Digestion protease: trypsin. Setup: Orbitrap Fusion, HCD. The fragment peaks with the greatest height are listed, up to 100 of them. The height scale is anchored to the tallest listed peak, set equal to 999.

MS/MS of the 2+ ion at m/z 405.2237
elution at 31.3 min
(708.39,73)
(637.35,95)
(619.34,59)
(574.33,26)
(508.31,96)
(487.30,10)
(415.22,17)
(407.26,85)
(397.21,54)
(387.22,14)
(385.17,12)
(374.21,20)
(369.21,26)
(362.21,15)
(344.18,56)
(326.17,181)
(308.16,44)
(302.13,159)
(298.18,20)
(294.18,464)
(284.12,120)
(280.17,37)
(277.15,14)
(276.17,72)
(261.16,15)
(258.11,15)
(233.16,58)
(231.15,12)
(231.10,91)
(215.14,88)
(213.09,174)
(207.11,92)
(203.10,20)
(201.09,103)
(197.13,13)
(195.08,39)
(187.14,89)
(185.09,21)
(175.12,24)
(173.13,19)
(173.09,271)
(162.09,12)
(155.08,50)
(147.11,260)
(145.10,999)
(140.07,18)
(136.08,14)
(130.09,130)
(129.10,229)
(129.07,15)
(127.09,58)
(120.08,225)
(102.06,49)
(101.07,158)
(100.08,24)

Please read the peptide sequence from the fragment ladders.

Precursor: m/z 405.2237; charge: 2+; neutral mass: 808.433 Da.

y fragments, read from the C-terminus, starting with one water and one proton (19.018):
y1 147.11: +128.09 = K
y2 294.18: +147.07 = F
y3 407.26: +113.08 = L/I
y4 508.31: +101.05 = T
y5 637.35: +129.04 = E
y6 708.39: +71.04 = A
The gap from the last y ion to the whole peptide (MH+) is 101.05, which corresponds to T

Stepping through the b ions from the N-terminus, beginning from a proton (1.007):
b2 173.09: +172.08 = possibly A + T (order not shown)
b3 302.13: +129.04 = E

Record: peptide TAETLFK, matched; mass 808.433 Da, calculated. These steps cannot tell L from I.

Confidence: 99%
Marked peaks:
ion	m/z
y1	147.11
y2	294.18
y3	407.26
y4	508.31
y5	637.35
y6	708.39
b2	173.09
b3	302.13
y1-H2O	129.10
y1-NH3	130.09
y2-H2O	276.17
y2-NH3	277.15
y5-H2O	619.34
b2-H2O	155.08
b3-H2O	284.12
b4-H2O	385.17
a2	145.10
internal TL-CO	187.14
internal TL-H2O	197.13
internal AE	201.09
internal ET-CO	203.10
internal ET-H2O	213.09
internal TL	215.14
internal ET	231.10
internal LF-CO	233.16
internal LF	261.16
internal ETL-H2O	326.17
internal ETL	344.18
internal TLF	362.21
internal AETL	415.22
imm. E	102.06
imm. F	120.08